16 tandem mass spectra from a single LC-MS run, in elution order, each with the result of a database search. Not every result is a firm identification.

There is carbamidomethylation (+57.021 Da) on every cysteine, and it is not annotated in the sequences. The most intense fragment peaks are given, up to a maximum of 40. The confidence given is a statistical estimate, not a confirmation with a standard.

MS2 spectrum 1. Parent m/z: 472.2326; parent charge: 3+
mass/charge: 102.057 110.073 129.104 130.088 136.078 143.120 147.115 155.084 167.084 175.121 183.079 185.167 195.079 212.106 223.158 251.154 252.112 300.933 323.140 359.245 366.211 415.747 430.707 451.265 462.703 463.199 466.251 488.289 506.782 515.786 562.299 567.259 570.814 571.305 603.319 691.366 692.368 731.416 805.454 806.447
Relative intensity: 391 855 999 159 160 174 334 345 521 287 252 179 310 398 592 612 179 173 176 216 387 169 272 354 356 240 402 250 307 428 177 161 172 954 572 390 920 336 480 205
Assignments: imm. H = 110.073, y1-17 = 130.088, y1 = 147.115, b2 = 252.112, b4-17 = 463.199
ID: NHLDESEEWKK
Confidence in the match: low
Alternatives: none

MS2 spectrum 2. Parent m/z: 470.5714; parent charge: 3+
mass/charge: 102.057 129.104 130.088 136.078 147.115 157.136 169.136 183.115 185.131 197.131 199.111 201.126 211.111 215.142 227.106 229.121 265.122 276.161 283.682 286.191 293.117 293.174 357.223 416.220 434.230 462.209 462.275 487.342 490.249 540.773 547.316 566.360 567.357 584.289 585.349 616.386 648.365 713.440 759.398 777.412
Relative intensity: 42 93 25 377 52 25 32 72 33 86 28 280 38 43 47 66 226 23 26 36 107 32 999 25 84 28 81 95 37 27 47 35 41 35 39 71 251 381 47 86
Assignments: a1 = 102.057, y1-18 = 129.104, y1-17 = 130.088, y1 = 147.115, a2 = 215.142, y2 = 276.161, y8^2 = 490.249, y9^2 = 540.773, y10^2 = 584.289
ID: ELSTAEM(+15.99)VEKEK
Confidence in the match: high
Alternatives: none
Probable co-eluting peptide: YETIGTEK, charge 2, m/z 470.74; its peaks: b2 = 293.117, y4 = 434.230, y5 = 547.316, y6 = 648.365, y7 = 777.412

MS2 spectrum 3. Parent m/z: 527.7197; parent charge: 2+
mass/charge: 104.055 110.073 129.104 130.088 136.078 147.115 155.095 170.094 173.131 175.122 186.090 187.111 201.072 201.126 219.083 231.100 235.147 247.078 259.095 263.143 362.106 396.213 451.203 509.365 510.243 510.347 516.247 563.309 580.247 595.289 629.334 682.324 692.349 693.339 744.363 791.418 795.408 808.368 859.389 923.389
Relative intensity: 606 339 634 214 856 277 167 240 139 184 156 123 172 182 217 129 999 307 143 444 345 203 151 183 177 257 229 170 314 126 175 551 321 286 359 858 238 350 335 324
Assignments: imm. M = 104.055, y1 = 175.122, a2 = 219.083, b2 = 247.078, b3 = 362.106, y3 = 451.203, y4-64 = 516.247, y4 = 580.247, y5-64 = 629.334, y5 = 693.339, y6-64 = 744.363, y6 = 808.368, y7-64 = 859.389, y7 = 923.389
ID: MDDLEEM(+15.99)R
Confidence in the match: very high
Alternatives: none

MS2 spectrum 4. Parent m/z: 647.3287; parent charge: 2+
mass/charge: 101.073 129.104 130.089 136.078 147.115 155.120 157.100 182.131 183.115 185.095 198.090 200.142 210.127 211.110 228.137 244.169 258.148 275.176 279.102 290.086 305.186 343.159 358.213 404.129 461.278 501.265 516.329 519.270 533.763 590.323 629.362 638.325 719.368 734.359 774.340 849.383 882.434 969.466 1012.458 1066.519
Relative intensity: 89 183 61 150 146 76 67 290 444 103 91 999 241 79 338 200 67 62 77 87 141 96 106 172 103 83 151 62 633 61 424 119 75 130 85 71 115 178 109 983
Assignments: a1 = 101.073, y1-18 = 129.104, y1-17 = 130.089, imm. Y = 136.078, y1 = 147.115, internal PS-28 = 157.100, internal PS = 185.095, a2 = 200.142, b2-18 = 210.127, b2-17 = 211.110, b2 = 228.137, y2-17 = 258.148, y2 = 275.176, y4 = 461.278, y9^2 = 533.763, y5 = 590.323, p-18^2 = 638.325, y6 = 719.368, y7 = 882.434, y8 = 969.466, y9 = 1066.519
ID: QVPSYEESVQK
Confidence in the match: very high
Alternatives: none

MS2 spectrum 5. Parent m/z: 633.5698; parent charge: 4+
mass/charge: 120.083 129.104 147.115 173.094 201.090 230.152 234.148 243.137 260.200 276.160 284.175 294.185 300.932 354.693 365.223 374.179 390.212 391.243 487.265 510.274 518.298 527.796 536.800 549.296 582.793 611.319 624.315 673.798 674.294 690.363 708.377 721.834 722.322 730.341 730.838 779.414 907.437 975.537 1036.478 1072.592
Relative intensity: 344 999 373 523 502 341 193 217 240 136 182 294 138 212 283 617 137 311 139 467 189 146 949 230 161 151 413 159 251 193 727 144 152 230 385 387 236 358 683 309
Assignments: imm. F = 120.083, y1-18 = 129.104, y1 = 147.115, a2 = 173.094, b2 = 201.090, y2 = 284.175, internal PPV = 294.185, y6^2 = 354.693, internal PPVA = 365.223, y7^2 = 390.212, y4 = 510.274, y10-18^2 = 527.796, y10^2 = 536.800, y5 = 611.319, b12^2 = 673.798, b12^2 M+1 = 674.294, y6-18 = 690.363, y6 = 708.377, b13-17^2 = 721.834, b13^2 = 730.341, b13^2 M+1 = 730.838, y7 = 779.414, y9 = 975.537, y10 = 1072.592
ID: AEFNDNKQNNGNIPPVAPTPEHK
Confidence in the match: high
Alternatives: none

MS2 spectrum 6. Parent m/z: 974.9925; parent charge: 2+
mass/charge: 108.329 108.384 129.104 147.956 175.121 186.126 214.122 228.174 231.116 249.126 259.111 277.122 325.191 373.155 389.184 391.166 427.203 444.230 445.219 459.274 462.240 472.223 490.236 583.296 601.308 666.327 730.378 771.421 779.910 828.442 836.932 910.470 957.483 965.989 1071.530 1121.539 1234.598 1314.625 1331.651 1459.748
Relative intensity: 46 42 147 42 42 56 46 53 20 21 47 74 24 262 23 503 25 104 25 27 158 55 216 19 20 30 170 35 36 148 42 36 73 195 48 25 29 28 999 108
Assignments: y1 = 175.121, internal NV-28 = 186.126, internal NV = 214.122, internal VK = 228.174, a2 = 249.126, b2-18 = 259.111, b2 = 277.122, b3-18 = 373.155, b3 = 391.166, y4 = 459.274, a4 = 462.240, b4-18 = 472.223, b4 = 490.236, b5-17 = 601.308, y12^2 = 666.327, y13^2 = 730.378, y7 = 771.421, y14^2 = 779.910, y8 = 828.442, y15^2 = 836.932, y16^2 = 910.470, y9 = 957.483, p-18^2 = 965.989, y10 = 1071.530, b9 = 1121.539, y11 = 1234.598, y12-17 = 1314.625, y12 = 1331.651, y13 = 1459.748
ID: EFNVKPYNEGPNTGNLR
Confidence in the match: very high
Alternatives: none

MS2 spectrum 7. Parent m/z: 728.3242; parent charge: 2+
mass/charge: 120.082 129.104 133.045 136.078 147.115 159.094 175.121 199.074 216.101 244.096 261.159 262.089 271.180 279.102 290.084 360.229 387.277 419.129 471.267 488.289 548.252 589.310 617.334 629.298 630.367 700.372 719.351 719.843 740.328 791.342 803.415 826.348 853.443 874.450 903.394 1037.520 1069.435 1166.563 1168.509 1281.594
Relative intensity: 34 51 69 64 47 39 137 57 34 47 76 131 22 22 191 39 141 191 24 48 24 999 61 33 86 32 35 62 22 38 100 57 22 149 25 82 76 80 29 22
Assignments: y1-18 = 129.104, a1 = 133.045, imm. Y = 136.078, y1 = 147.115, imm. W = 159.094, y2 = 261.159, a2 = 262.089, b2 = 290.084, y3 = 360.229, b3 = 419.129, y4-17 = 471.267, y4 = 488.289, y5 = 617.334, y6 = 803.415, y7 = 874.450, y8 = 1037.520, y9 = 1166.563
ID: CEEYAWEQVNK
Confidence in the match: very high
Alternatives: none
Probable co-eluting peptide: YDFREDQDVIR, charge 2, m/z 728.36; its peaks: y1 = 175.121, b2 = 279.102, y3 = 387.277, y5 = 630.367, b6 = 826.348, b8 = 1069.435, b9 = 1168.509, b10 = 1281.594

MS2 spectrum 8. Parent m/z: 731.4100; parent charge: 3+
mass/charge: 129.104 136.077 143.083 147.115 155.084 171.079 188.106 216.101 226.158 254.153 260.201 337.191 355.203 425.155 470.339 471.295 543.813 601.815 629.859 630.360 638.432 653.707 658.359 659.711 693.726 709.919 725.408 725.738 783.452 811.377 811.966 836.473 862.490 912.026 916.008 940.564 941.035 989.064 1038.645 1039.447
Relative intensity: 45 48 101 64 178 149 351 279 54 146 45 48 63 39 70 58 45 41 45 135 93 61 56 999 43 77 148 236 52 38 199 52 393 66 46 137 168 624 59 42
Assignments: y1-18 = 129.104, y1 = 147.115, internal PG = 155.084, a2 = 188.106, b2 = 216.101, internal KP = 226.158, internal PGV = 254.153, y2 = 260.201, internal TPGV = 355.203, y4 = 470.339, y6 = 638.432, y21^3 = 659.711, y15^2 = 709.919, p-18^3 = 725.408, p-17^3 = 725.738, y16^2 = 783.452, y17^2 = 811.966, y18^2 = 862.490, y19^2 = 912.026, y21^2 = 989.064, y11 = 1038.645
ID: NTPGVTGFVGSHGAGSKPAPLLK
Confidence in the match: very high
Alternatives: none

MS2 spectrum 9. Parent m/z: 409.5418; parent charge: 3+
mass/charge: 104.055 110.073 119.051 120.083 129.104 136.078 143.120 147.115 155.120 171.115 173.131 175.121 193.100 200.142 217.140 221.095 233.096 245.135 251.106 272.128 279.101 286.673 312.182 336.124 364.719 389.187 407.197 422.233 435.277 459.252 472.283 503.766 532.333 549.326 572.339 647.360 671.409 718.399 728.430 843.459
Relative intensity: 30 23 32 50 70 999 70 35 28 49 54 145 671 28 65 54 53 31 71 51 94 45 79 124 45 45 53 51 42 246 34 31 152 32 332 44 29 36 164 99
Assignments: imm. H = 110.073, imm. F = 120.083, imm. Y = 136.078, y1 = 175.121, a2 = 193.100, b2 = 221.095, internal YD-28 = 251.106, internal DGV = 272.128, internal YD = 279.101, y4^2 = 286.673, y2 = 312.182, internal YDG = 336.124, y6^2 = 364.719, y7^2 = 422.233, y3 = 459.252, y8^2 = 503.766, y4 = 572.339, y5 = 671.409, y6 = 728.430, y7 = 843.459
ID: GYYDGVIFHR
Confidence in the match: very high
Alternatives: none
Probable co-eluting peptide: VADPFLR, charge 2, m/z 409.24; its peaks: b2 = 171.115, y3 = 435.277, y4 = 532.333, y5 = 647.360, y6 = 718.399

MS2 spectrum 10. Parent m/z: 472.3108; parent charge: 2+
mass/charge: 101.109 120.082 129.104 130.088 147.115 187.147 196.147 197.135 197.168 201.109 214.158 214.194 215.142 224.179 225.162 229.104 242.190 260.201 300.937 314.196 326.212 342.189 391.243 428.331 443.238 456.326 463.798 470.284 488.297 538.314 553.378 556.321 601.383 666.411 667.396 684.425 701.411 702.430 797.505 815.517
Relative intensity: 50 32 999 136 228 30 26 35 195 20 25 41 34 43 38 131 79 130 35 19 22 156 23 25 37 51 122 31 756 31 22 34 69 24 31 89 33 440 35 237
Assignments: a1 = 101.109, y1-18 = 129.104, y1-17 = 130.088, y1 = 147.115, internal IT-28 = 187.147, internal PM-28 = 201.109, a2 = 214.194, internal IT = 215.142, b2-18 = 224.179, b2-17 = 225.162, internal PM = 229.104, b2 = 242.190, y2 = 260.201, b3-17 = 326.212, internal IPM = 342.189, y3 = 391.243, a4 = 428.331, internal TIPM = 443.238, b4 = 456.326, p-17^2 = 463.798, y4-18 = 470.284, y4 = 488.297, b5 = 553.378, y5 = 601.383, b6-18 = 666.411, b6-17 = 667.396, b6 = 684.425, y6 = 702.430, b7 = 797.505, y7 = 815.517
ID: KITIPMIK
Confidence in the match: very high
Alternatives: none

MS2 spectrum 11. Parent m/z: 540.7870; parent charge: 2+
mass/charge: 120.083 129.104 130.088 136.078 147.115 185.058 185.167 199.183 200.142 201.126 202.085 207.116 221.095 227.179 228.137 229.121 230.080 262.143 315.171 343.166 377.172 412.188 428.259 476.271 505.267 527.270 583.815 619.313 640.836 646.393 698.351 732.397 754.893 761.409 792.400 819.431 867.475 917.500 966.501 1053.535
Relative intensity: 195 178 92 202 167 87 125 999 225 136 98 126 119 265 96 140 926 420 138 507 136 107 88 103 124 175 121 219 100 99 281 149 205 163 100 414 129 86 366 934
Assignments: imm. Y = 136.078, b2 = 221.095, y6-17^2 = 315.171, y4 = 476.271, y7 = 761.409, y9 = 917.500
ID: YGVDGIMIGR
Confidence in the match: high
Alternatives: none

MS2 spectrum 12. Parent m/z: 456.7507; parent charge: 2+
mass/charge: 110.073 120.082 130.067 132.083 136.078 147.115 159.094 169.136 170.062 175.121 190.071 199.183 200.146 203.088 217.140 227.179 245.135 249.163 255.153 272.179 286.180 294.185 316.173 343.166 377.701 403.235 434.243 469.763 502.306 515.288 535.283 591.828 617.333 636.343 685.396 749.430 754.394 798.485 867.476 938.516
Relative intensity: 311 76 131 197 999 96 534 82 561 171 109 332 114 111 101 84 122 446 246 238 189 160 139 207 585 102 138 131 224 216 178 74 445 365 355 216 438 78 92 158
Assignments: imm. F = 120.082, imm. Y = 136.078, y1 = 147.115, a2 = 249.163, y2 = 294.185, y5 = 636.343, y6 = 749.430
ID: YLNDLFK
Confidence in the match: very high
Alternatives: none

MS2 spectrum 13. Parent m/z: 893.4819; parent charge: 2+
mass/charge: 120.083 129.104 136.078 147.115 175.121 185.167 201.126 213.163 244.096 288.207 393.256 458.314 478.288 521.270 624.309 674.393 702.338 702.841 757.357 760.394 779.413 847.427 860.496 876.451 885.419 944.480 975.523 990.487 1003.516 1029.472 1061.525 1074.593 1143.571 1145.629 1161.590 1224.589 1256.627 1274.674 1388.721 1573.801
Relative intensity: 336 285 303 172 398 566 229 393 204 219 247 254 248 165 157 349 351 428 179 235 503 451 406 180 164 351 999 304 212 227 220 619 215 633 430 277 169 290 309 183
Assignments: y1 = 175.121, a2 = 185.167, internal VT = 201.126, b2 = 213.163, internal NE = 244.096, y2 = 288.207, y4 = 458.314, b6-17 = 624.309, y6 = 674.393, y8 = 860.496, y9 = 975.523, y10 = 1074.593, y11 = 1145.629, y12 = 1274.674, y13 = 1388.721, y15 = 1573.801
ID: VIGQNEAVDSVTDAVIR
Confidence in the match: very high
Alternatives: none
Probable co-eluting peptide: RNEELDQSGINFIGTGVSGGEEGALK, charge 3, m/z 893.12; its peaks: y1 = 147.115, b6 = 757.357, y8 = 760.394, y9 = 847.427, b7 = 885.419, y11 = 1003.516, b9 = 1029.472, y13 = 1161.590

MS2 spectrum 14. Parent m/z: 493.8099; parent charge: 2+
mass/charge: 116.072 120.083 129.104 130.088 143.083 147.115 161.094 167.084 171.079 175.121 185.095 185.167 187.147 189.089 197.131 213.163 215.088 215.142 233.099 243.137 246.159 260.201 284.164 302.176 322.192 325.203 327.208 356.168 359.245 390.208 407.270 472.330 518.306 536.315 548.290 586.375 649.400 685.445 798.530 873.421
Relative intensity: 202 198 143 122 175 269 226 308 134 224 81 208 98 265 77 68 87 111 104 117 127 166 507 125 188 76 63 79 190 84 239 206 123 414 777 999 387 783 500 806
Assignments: a2 = 161.094, b2-18 = 171.079, y1 = 175.121, internal LV-28 = 185.167, internal TL-28 = 187.147, b2 = 189.089, internal TL-18 = 197.131, internal LV = 213.163, internal TL = 215.142, y2 = 246.159, b3-18 = 284.164, b3 = 302.176, internal LVN = 327.208, y3 = 359.245, y4 = 472.330, y5 = 586.375, y6 = 685.445, y7 = 798.530
ID: STLVNLIAR
Confidence in the match: very high
Alternatives: none

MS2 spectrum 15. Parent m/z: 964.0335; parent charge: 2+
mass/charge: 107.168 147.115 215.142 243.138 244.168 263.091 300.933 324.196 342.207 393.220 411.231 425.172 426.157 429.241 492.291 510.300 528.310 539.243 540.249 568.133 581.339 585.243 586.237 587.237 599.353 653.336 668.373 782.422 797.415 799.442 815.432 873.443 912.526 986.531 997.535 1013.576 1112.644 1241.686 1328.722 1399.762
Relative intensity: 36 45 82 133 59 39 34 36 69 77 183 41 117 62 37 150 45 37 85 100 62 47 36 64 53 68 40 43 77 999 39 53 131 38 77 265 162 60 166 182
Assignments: y1 = 147.115, a2 = 215.142, b2 = 243.138, b3-18 = 324.196, b3 = 342.207, b4-18 = 411.231, b4 = 429.241, b5-18 = 510.300, b5 = 528.310, internal PANQE = 540.249, b6-18 = 581.339, b6 = 599.353, internal PANQEI = 653.336, b7-18 = 668.373, y7-17 = 782.422, b8-18 = 797.415, y7 = 799.442, b8 = 815.432, y8 = 912.526, b10-18 = 997.535, y9 = 1013.576, y10 = 1112.644, y11 = 1241.686, y12 = 1328.722, y13 = 1399.762
ID: EIVSVASEVTIPANQEIK
Confidence in the match: very high
Alternatives: none

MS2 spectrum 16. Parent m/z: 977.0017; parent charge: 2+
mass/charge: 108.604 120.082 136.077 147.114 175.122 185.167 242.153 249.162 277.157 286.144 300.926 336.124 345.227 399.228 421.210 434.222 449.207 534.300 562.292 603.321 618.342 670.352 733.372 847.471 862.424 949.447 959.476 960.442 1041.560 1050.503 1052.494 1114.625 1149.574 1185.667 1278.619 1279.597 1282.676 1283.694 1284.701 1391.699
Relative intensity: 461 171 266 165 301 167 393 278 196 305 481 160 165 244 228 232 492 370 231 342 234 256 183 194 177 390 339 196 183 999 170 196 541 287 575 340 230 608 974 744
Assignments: imm. Y = 136.077, y1 = 175.122, internal ALG = 242.153, a2 = 249.162, b2 = 277.157, internal DGI = 286.144, internal YDG = 336.124, internal DGIL = 399.228, a4 = 421.210, y4 = 434.222, b4 = 449.207, a5 = 534.300, b5 = 562.292, y6 = 618.342, y7 = 733.372, y8 = 862.424, y9 = 949.447, y10 = 1050.503, y11 = 1149.574, y12 = 1278.619, y13 = 1391.699
ID: IYDGILEVTSEDALGMAR
Confidence in the match: very high
Alternatives: none

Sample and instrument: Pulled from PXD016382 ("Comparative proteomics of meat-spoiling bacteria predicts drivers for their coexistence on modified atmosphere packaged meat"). Conditions of this sample: material: bacterial cells; medium: meat simulation medium; time: exponential growth phase. Protease: trypsin. Instrument = Q Exactive HF-X; fragmentation = HCD.